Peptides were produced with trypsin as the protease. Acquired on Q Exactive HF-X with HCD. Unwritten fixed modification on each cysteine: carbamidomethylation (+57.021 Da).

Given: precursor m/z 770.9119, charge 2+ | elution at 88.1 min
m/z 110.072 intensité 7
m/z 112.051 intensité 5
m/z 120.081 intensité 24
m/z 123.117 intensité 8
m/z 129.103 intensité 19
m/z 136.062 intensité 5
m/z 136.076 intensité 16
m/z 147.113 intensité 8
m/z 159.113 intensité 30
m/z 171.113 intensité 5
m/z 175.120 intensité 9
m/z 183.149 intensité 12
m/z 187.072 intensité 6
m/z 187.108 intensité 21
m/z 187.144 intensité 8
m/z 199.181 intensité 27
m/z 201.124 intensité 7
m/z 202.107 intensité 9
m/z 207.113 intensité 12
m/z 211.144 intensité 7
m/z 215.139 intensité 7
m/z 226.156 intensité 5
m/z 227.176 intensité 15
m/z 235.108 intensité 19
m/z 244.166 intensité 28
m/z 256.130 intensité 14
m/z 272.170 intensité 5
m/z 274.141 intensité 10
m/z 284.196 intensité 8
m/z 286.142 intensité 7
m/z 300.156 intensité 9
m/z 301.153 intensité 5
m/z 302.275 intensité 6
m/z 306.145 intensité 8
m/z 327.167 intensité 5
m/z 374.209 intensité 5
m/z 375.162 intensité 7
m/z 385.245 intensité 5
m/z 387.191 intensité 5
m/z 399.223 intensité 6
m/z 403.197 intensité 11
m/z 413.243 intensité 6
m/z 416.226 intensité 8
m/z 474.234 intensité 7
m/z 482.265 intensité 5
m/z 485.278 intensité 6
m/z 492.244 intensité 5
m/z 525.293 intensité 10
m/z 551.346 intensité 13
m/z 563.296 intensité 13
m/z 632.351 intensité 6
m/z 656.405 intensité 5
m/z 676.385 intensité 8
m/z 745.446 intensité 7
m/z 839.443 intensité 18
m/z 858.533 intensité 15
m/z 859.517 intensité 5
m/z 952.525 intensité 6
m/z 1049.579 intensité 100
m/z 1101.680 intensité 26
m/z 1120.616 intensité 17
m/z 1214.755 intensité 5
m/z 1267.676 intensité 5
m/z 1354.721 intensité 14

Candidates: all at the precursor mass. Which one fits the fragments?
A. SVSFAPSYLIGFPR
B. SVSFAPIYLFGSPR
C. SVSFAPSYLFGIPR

B, namely SVSFAPIYLFGSPR.

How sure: very strong
Peak identities: y1 = 175.120, y2 = 272.170, y4 = 416.226, y5 = 563.296, y6 = 676.385, y7 = 839.443, y8 = 952.525, y9 = 1049.579, y9++ = 525.293, y10 = 1120.616, y11 = 1267.676, y12 = 1354.721, b2 = 187.108, b3 = 274.141, b5 = 492.244, b3-H2O = 256.130, b4-H2O = 403.197, b5-H2O = 474.234, a2 = 159.113, int. PI-CO = 183.149, int. SF-CO = 207.113, int. PI = 211.144, int. SF = 235.108, int. SFA = 306.145, int. PIY = 374.209, immonium F = 120.081, immonium Y = 136.076